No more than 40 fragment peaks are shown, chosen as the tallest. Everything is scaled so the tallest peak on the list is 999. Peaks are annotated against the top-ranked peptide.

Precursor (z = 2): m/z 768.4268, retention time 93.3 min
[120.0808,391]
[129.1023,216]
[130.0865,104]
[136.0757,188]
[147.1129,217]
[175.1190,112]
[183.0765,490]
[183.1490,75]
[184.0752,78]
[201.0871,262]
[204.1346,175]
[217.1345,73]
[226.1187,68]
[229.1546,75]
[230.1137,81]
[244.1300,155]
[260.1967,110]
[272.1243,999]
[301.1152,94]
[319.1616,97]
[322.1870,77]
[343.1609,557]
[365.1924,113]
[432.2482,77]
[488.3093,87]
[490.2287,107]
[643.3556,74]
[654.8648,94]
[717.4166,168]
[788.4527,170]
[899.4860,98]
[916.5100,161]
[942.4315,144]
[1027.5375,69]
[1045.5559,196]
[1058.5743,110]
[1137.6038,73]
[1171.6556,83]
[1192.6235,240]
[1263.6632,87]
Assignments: y1 +K = 147.1129; y2 +G = 204.1346; y3 +D = 319.1616; y4 +L = 432.2482; y10 = 1058.5743; y11 +L = 1171.6556; y12++ +H = 654.8648; b3 +(carb)-LAH = 365.1924; y1-NH3 = 130.0865; a1 = 129.1023
Top candidate: (carb)-LAHLDLEGLVLDGK - 75%; another sequence or form - 25%
Measured neutral mass: 1534.839 Da

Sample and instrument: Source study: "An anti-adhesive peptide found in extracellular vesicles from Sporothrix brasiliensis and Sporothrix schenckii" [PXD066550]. Species of origin: Sporothrix sp. The sample was digested using trypsin. MS instrument: Orbitrap Exploris 480 | fragmentation: HCD.